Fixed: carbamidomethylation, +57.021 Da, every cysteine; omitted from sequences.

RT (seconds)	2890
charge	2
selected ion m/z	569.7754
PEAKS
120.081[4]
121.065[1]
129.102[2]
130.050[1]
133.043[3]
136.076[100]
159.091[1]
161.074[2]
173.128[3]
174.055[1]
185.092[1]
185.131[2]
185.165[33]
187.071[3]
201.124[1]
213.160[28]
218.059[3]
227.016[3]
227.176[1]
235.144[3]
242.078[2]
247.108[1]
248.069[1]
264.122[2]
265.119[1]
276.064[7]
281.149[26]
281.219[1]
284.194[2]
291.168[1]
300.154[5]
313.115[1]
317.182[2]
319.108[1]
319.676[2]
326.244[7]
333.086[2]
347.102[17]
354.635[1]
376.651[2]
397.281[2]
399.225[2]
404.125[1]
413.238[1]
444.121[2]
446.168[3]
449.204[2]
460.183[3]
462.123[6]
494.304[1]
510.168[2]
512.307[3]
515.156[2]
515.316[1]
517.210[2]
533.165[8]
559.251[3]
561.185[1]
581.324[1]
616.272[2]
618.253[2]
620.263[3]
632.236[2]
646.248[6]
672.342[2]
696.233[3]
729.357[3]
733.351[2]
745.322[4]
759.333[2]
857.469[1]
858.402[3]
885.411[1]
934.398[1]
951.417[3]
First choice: VIIADCGEYV
Confidence in the match: firm
Modifications: only the fixed ones
Elemental formula: C50H79N11O17S
Monoisotopic mass: 1137.5376 Da
Mass error: -1.2 ppm
Share of listed intensity explained: 70%
Bond coverage: 7 of 9
Protein's organism: Homo sapiens
Order taken from the database: V1-I2, Y9-V10
Peak annotations: imm Y = 136.076 | a2 = 185.165 | b2 = 213.160 | y2 = 281.149 | int(ADC) = 347.102 | int(DC) = 276.064 | b3 = 326.244 | int(IAD) = 300.154 | b5 = 512.307 | int(AD) = 187.071 | int(CG) = 218.059 | int(IADC) = 460.183 | b8 = 858.402 | imm C(cam) = 133.043 | b7 = 729.357 | b4 = 397.281 | int(DCG) = 333.086 | int(CGEY) = 510.168 | b6 = 672.342 | y4-H2O = 449.204 | int(ADCG) = 404.125 | int(IIAD) = 413.238 | int(II) = 227.176 | int(DC-CO) = 248.069

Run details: This sample is of Homo sapiens origin. The proteins were cleaved with trypsin. The mass spectrometer used was Orbitrap Exploris 480, with HCD as the fragmentation method.